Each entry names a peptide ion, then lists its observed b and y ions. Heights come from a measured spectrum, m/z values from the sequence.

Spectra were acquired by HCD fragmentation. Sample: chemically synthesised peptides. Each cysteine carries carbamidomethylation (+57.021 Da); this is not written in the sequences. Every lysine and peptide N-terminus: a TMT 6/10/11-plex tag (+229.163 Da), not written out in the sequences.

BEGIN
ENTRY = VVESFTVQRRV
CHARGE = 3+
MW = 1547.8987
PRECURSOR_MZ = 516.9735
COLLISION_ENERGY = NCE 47
Mass,int,assignment
118.086,1,y1
274.187,13,y2
279.677,4,y4^2
329.239,86,b1
428.307,74,b2
496.785,6,y8^2
557.350,100,b3
558.347,27,y4
561.307,14,y9^2
610.841,8,y10^2
638.367,3,b9^2
644.382,69,b4
791.450,10,b5
892.498,4,b6
992.564,4,y8
1121.606,2,y9
END

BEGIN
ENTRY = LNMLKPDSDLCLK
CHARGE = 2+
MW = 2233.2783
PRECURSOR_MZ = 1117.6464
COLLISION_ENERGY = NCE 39
Mass,int,assignment
343.254,57,b1
376.276,100,y1
457.297,61,b2
489.360,36,y2
588.338,81,b3
635.883,25,b7^2
649.390,55,y3
701.422,53,b4
736.913,28,b9^2
762.474,80,y4
964.534,67,y6
1058.680,78,b5
1176.613,100,y8
1270.759,45,b7
1533.871,25,y9
END

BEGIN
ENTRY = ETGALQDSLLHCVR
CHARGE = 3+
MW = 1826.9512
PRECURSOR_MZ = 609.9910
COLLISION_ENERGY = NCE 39
Mass,int,assignment
175.119,26,y1
274.187,5,y2
286.142,17,y4^2
342.684,7,y5^2
359.213,8,b1
434.218,26,y3
442.742,4,y7^2
460.260,10,b2
517.282,24,b3
571.277,45,y4
588.319,100,b4
684.361,29,y5
701.403,41,b5
797.445,9,y6
829.462,6,b6
884.477,14,y7
944.489,12,b7
999.504,19,y8
1031.521,11,b8
1127.563,8,y9
1144.605,3,b9
END

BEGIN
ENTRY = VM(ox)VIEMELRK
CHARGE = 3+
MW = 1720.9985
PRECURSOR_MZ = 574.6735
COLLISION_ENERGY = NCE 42
Mass,int,assignment
266.692,4,y2^2
323.234,100,y3^2
329.239,46,b1
376.276,61,y1
387.755,7,y4^2
453.276,37,y5^2
476.274,8,b2
517.797,3,y6^2
532.377,2,y2
574.339,13,y7^2
575.342,40,b3
623.873,10,y8^2
645.461,5,y3
688.427,3,b4
697.391,1,y9^2
774.503,3,y4
817.469,5,b5
905.544,3,y5
948.510,2,b6
1034.587,4,y6
1147.671,4,y7
END

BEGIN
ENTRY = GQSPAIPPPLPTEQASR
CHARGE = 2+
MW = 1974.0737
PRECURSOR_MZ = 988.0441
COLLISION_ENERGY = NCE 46
Mass,int,assignment
175.119,26,y1
262.151,7,y2
287.192,62,b1
333.188,8,y3
415.250,100,b2
461.247,23,y4
502.282,95,b3
599.335,18,b4
653.362,5,y12^2
670.372,96,b5
783.456,20,b6
788.390,29,y7
998.527,16,y9
1095.579,12,y10
1192.632,26,y11
END

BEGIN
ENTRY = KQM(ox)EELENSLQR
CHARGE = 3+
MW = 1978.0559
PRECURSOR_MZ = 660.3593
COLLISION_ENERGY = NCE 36
Mass,int,assignment
175.119,100,y1
294.218,35,b1^2
303.178,11,y2
358.247,38,b2^2
416.262,9,y3
431.765,7,b3^2
496.286,13,b4^2
503.294,16,y4
560.807,35,b5^2
587.428,13,b1
617.337,78,y5
681.871,36,b7^2
715.487,4,b2
738.892,38,b8^2
746.379,38,y6
782.408,42,b9^2
838.950,9,b10^2
859.463,55,y7
902.979,15,b11^2
988.506,40,y8
1117.548,38,y9
1264.584,2,y10
1392.642,4,y11
END

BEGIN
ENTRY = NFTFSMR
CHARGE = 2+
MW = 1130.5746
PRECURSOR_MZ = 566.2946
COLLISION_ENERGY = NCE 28
Mass,int,assignment
175.119,100,y1
306.159,5,y2
344.213,26,b1
393.191,6,y3
491.282,16,b2
540.260,6,y4
592.329,26,b3
641.308,15,y5
739.398,36,b4
788.376,20,y6
826.430,68,b5
957.470,36,b6
END

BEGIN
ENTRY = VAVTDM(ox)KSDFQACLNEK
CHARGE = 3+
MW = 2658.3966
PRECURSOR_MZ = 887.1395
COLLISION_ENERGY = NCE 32
Mass,int,assignment
329.239,62,b1
376.276,62,y1
400.276,50,b2
499.344,50,b3
505.318,25,y2
600.392,12,b4
619.361,38,y3
711.389,75,b9^2
715.419,100,b5
732.445,25,y4
784.923,12,b10^2
848.953,25,b11^2
884.471,25,b12^2
892.476,38,y5
963.513,38,y6
973.000,38,y12^2
1091.572,12,y7
1238.640,50,y8
END

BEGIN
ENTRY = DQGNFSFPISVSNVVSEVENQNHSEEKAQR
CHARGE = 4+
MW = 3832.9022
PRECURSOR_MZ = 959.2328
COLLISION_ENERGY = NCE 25
Mass,int,assignment
607.328,3,y8^2
644.320,7,b4
728.379,3,y10^2
785.400,7,y11^2
791.389,8,b5
805.068,10,y19^3
838.091,2,y20^3
849.922,10,y12^2
867.102,8,y21^3
878.421,21,b6
899.456,12,y13^2
937.147,41,y23^3
963.977,17,y14^2
986.170,5,y24^3
1007.493,58,y15^2
1025.489,100,b7
1057.027,89,y16^2
1106.561,18,y17^2
1163.583,27,y18^2
1207.099,54,y19^2
1235.626,16,b9
1256.633,15,y20^2
1300.149,29,y21^2
1356.691,10,y22^2
1405.218,42,y23^2
1421.726,5,b11
END

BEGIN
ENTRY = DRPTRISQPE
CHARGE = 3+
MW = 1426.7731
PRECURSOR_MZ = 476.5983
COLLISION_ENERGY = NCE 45
Mass,int,assignment
148.060,20,y1
245.113,100,y2
251.153,27,b2^2
345.197,69,b1
350.203,5,b4^2
428.254,17,b5^2
464.248,6,y8^2
484.796,6,b6^2
501.298,7,b2
528.312,66,b7^2
542.299,12,y9^2
592.341,5,b8^2
699.399,6,b4
927.489,12,y8
END

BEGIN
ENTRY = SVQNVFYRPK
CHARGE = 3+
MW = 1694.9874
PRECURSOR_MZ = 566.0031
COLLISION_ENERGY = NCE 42
Mass,int,assignment
237.168,5,y2^2
317.202,29,b1
376.276,27,y1
396.750,3,y4^2
416.271,31,b2
470.284,4,y5^2
473.328,100,y2
519.819,3,y6^2
544.329,35,b3
576.840,3,y7^2
629.430,3,y3
640.869,11,y8^2
658.372,60,b4
660.867,1,b9^2
690.404,8,y9^2
757.441,25,b5
792.493,5,y4
904.509,10,b6
939.561,9,y5
1038.630,4,y6
1067.572,3,b7
1152.673,5,y7
1223.673,2,b8
1280.731,4,y8
END